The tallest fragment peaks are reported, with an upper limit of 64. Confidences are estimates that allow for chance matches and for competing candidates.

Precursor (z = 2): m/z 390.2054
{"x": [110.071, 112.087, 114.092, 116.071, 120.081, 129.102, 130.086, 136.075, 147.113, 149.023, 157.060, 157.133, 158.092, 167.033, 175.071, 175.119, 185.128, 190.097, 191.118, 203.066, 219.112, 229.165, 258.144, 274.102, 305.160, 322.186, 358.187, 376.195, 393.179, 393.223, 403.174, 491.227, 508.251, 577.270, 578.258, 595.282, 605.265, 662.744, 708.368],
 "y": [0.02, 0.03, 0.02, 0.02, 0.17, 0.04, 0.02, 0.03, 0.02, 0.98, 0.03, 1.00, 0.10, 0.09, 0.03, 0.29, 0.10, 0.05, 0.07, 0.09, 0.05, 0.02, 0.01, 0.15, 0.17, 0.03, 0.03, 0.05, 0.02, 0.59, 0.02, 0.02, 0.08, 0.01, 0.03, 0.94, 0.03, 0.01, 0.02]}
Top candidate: AISDAFR (0.99)
PTMs: none | Molecular formula: C34H54N10O11 | Intensity explained: 74% | Neutral mass: 778.396 Da | Residues whose order the peaks leave open: none
Annotation: 157.133 = a2, 595.282 = y5, 393.223 = y3, 175.119 = y1, 120.081 = imm. F, 305.160 = y2-NH3, 274.102 = internal SDA, 158.092 = y1-NH3, 185.128 = b2, 203.066 = internal SD, 508.251 = y4, 191.118 = internal AF-CO, 376.195 = y3-NH3, 219.112 = internal AF, 578.258 = y5-NH3, 322.186 = y2, 112.087 = imm. R-NH3, 175.071 = internal SD-CO, 491.227 = y4-NH3, 708.368 = y6, 577.270 = y5-H2O

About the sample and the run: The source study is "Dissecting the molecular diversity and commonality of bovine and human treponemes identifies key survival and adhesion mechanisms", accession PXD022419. Sample details: material: cell pellet. The peptides come from proteins digested with trypsin. Spectrometer: Q Exactive.